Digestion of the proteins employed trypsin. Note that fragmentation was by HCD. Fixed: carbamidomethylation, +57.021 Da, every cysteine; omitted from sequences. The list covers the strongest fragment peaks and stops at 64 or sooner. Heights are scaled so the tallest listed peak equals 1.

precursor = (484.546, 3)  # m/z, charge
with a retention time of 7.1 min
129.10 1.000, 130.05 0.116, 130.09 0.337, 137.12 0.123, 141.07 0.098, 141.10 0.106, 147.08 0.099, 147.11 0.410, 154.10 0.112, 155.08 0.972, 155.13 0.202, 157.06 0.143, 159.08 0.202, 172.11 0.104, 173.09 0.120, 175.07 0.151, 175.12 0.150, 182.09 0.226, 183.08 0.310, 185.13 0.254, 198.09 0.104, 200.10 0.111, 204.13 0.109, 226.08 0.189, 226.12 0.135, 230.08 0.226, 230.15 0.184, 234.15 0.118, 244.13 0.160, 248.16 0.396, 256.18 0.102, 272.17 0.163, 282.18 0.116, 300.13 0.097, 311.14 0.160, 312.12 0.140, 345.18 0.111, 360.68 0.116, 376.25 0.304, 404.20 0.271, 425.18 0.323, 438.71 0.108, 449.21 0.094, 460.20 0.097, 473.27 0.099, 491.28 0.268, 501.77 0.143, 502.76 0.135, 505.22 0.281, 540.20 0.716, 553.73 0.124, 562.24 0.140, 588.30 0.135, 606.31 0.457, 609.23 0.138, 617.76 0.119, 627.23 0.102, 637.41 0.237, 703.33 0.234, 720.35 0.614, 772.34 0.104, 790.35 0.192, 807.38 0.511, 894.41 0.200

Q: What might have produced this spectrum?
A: QAENDSSNDDKTK
Posterior probability: 0.99

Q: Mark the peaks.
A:
129.10  y1-H2O
130.09  y1-NH3
147.08  internal SS-CO
147.11  y1
157.06  internal SS-H2O
172.11  a2
175.07  internal SS
182.09  b2-H2O
183.08  b2-NH3
200.10  b2
230.08  internal ND
230.15  y2-H2O
244.13  internal DK
248.16  y2
311.14  b3-H2O
312.12  b3-NH3
345.18  internal DKT
360.68  y6(2+)
376.25  y3
404.20  y7(2+)
425.18  b4-H2O
438.71  y8-H2O(2+)
473.27  y4-H2O
491.28  y4
505.22  y9(2+)
540.20  b5-H2O
553.73  y10-NH3(2+)
562.24  y10(2+)
588.30  y5-H2O
606.31  y5
617.76  y11-H2O(2+)
627.23  b6-H2O
703.33  y6-NH3
720.35  y6
790.35  y7-NH3
807.38  y7
894.41  y8

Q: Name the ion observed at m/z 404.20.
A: The ion y7(2+) gives the peak at m/z 404.20; it corresponds to the last 7 residues (SNDDKTK), charge 2+.

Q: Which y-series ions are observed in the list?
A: y1, y2, y3, y4, y5, y6, y7, y8, y9 and y10.

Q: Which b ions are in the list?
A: b2.

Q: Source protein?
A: Serrate RNA effector molecule homolog (SRRT, Q9BXP5), residues 314 to 326.